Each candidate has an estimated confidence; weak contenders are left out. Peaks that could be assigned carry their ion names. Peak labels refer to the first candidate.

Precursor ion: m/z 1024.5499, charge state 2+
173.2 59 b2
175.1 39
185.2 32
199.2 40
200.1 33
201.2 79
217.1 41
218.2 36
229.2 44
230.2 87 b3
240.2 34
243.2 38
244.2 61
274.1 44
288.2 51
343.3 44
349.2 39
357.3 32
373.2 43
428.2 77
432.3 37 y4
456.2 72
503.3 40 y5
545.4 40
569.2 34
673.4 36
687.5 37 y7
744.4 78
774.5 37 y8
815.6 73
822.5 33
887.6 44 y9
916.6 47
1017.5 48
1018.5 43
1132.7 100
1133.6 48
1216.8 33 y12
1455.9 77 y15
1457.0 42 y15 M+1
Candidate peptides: {"TAGFSEPAASEILSAIATLAK": "very high, 99%"}
Modifications: none
Chemical formula: C91H150N22O31
Theoretical neutral mass: 2047.0837 Da
Precursor error: +0.7 ppm
Matched intensity: 25%
Bond coverage: 9 of 20
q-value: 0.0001
From protein: RNA-binding protein Nova-1 isoform X1 (410165, A0A7M7GAQ2)
Species: Apis mellifera
Order not fixed by the main ion series: T1-A2, F4-E6, P7-A9, S10-I12, A15-I16, T18-K21

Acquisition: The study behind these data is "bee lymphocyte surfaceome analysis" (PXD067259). The biological source of the sample is Apis mellifera. Sample details: material: hemocytes; extract: cell-surface tryptic shaving peptides. Digestion protease: trypsin. Fragment spectra were generated by HCD and measured on Orbitrap Exploris 240. Fragment m/z values are accurate only to about 0.5.